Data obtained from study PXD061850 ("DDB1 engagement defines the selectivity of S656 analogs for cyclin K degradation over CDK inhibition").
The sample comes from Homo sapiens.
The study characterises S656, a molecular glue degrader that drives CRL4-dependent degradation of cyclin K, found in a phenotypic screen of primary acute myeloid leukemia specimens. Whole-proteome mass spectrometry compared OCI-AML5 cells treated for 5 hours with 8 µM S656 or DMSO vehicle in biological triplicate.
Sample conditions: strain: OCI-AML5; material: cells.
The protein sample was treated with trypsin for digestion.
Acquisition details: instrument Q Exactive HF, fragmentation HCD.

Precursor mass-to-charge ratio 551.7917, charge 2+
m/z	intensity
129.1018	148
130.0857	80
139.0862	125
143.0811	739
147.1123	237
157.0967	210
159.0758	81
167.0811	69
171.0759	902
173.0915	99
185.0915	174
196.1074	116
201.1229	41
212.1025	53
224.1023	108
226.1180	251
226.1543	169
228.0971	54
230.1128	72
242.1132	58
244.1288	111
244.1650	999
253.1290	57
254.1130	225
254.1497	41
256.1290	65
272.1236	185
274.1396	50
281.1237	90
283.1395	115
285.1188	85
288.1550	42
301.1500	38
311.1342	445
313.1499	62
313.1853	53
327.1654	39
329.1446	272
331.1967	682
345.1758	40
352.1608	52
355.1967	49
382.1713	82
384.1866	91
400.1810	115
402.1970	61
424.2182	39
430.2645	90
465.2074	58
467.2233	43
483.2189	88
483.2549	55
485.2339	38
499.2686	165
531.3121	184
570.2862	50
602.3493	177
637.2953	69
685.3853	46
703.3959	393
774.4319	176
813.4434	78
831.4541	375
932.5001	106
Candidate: [Delta:H(2)C(2)]-SGTGATATVSPK
Estimated confidence: 0.85
Alternative assignments: none
Mods: an acetaldehyde adduct on the N-terminus
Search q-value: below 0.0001
Protein match: Actin-histidine N-methyltransferase (SETD3, Q86TU7)
Identified fragments:
* 147.1123 = y1
* 244.1650 = y2
* 331.1967 = y3
* 430.2645 = y4
* 531.3121 = y5
* 602.3493 = y6
* 703.3959 = y7
* 774.4319 = y8
* 831.4541 = y9
* 932.5001 = y10
* 171.0759 = b2
* 272.1236 = b3
* 329.1446 = b4
* 400.1810 = b5
* 129.1018 = y1-H2O
* 130.0857 = y1-NH3
* 226.1543 = y2-H2O
* 313.1853 = y3-H2O
* 685.3853 = y7-H2O
* 813.4434 = y9-H2O
* 254.1130 = b3-H2O
* 311.1342 = b4-H2O
* 382.1713 = b5-H2O
* 483.2189 = b6-H2O
* 143.0811 = a2
* 244.1288 = a3
* 301.1500 = a4
* 157.0967 = int(SP-CO)
* 159.0758 = int(GT)
* 167.0811 = int(SP-H2O)
* 173.0915 = int(AT)
* 185.0915 = int(SP)
* 201.1229 = int(TV)
* 212.1025 = int(TGA-H2O)
* 230.1128 = int(TGA)
* 256.1290 = int(TAT-H2O)
* 274.1396 = int(TAT)
* 288.1550 = int(TVS)
* 345.1758 = int(ATAT)